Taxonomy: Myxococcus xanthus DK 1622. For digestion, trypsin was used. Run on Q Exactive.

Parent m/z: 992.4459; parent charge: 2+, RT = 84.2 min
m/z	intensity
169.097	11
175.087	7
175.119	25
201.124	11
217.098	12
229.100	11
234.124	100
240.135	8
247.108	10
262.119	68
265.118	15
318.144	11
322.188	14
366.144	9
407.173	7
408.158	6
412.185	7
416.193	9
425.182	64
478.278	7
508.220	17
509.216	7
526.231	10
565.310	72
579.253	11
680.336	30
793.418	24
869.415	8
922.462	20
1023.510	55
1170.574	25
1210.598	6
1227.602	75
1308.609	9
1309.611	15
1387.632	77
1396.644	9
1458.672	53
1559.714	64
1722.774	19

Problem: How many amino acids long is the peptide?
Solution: Number of residues: 17.

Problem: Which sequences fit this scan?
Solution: NFYTAC[+57.0215]GFTEIDSGVFR - firm, 99%

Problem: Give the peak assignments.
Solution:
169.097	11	unknown
175.087	7	unknown
175.119	25	y1
201.124	11	unknown
217.098	12	unknown
229.100	11	unknown
234.124	100	a2
240.135	8	unknown
247.108	10	YT-H2O internal
262.119	68	b2
265.118	15	YT internal
318.144	11	unknown
322.188	14	y2
366.144	9	unknown
407.173	7	b3-H2O
408.158	6	b3-NH3
412.185	7	FYT internal
416.193	9	unknown
425.182	64	b3
478.278	7	y4
508.220	17	b4-H2O
509.216	7	unknown
526.231	10	b4
565.310	72	y5
579.253	11	b5-H2O
680.336	30	y6
793.418	24	y7
869.415	8	unknown
922.462	20	y8
1023.510	55	y9
1170.574	25	y10
1210.598	6	unknown
1227.602	75	y11
1308.609	9	unknown
1309.611	15	unknown
1387.632	77	y12
1396.644	9	unknown
1458.672	53	y13
1559.714	64	y14
1722.774	19	y15

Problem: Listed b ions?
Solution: b2, b3 and b4.

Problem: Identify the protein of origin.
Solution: Acetyltransferase, GNAT family (MXAN_4566, Q1D3N9), residues 141 to 157.